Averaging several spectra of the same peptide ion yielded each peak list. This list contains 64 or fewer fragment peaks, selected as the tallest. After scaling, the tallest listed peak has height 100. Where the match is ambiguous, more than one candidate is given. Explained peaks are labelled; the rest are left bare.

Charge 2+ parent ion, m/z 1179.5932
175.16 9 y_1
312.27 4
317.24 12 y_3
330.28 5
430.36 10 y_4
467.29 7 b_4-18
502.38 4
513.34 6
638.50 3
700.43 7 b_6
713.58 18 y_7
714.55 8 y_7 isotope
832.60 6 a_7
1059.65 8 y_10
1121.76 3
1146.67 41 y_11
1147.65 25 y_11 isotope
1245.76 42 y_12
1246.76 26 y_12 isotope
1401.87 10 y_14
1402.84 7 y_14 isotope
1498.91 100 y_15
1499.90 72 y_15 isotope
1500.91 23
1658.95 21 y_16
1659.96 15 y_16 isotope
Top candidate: ELLESQC[+57.0215]PGVVSC[+57.0215]ADVLALAAR, probability 90%
Chemical formula: C99H168N28O34S2; Monoisotopic mass: 2357.1719 Da; Intensity explained: 90%; Order not shown by the fragments: E1-Q6, G9-V10, C13-D15, V16-A18

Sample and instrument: The sample derives from Zea mays. Fragmented using HCD. Low-resolution MS/MS; allow 0.5 m/z on fragment masses.